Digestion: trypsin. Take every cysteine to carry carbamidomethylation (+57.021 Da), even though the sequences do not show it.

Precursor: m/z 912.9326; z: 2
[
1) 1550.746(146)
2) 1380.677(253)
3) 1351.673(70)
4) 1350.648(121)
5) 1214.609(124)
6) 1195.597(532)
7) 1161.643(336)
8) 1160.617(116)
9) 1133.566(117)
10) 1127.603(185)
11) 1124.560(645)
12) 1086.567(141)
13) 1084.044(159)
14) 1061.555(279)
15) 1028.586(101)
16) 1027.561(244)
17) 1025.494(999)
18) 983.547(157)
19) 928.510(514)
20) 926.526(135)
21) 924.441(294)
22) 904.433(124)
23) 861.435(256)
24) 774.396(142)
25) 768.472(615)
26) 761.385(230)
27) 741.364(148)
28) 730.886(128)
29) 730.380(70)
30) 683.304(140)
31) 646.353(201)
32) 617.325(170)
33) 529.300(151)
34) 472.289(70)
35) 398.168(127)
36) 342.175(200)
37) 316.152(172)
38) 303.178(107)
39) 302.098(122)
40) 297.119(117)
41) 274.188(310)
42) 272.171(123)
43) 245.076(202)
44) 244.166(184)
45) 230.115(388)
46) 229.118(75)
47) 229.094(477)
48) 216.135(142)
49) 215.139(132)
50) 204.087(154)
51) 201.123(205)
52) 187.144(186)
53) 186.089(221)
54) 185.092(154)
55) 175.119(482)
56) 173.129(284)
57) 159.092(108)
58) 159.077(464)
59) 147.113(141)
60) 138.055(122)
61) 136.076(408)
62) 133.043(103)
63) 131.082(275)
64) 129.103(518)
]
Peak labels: y1 +R 175.119, y3 +GA 303.178, y6 +LTE 646.353, y7 +D 761.385, y8 +Y 924.441, y9 +T 1025.494, y10 +V 1124.560, y11 +A 1195.597, y13 +GQ 1380.677, b2 +SL 201.123, b3 +D 316.152, b7-H2O 683.304, a2 173.129, int(DEG) 302.098, imm(Y) 136.076
Proposed peptide: SLDEGQAVTYDLTEGAR (confidence 99%)
Mods: none
Elemental formula: C76H121N21O31
Theoretical neutral mass: 1823.8537 Da
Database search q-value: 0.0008
Order not fixed by the main ion series: S1-L2, G5-Q6, L12-E14, G15-A16